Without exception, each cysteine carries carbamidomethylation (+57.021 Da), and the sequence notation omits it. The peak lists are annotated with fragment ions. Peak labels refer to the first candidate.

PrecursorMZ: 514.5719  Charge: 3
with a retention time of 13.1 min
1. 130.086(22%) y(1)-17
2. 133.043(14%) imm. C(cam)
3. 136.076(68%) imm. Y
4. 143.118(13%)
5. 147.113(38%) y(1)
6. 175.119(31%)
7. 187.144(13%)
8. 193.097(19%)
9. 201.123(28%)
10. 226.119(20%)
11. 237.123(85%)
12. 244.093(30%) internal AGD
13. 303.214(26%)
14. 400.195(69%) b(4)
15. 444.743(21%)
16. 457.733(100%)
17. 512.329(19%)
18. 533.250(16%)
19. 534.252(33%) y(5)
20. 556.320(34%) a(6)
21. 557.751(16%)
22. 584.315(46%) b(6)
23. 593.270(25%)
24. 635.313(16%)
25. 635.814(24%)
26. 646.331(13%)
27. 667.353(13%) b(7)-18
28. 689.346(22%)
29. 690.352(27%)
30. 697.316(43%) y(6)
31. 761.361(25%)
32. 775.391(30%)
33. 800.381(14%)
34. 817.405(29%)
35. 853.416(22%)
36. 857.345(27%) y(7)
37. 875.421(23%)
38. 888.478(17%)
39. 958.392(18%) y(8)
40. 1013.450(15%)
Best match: RAGDIATCYSNADK
Chance of being right: 90%
Other possibilities: none found
Elemental formula: C62H100N20O24S | Share of listed intensity explained: 39% | Bonds covered: 6 of 13 | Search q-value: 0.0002 | Precursor neutral mass: 1540.694 Da | Order taken from the database: R1-D4, I5-A6, S10-D13

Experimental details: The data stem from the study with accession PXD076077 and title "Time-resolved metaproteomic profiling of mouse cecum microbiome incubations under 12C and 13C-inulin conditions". Cleavage enzyme: trypsin. Measured on Orbitrap Fusion (HCD).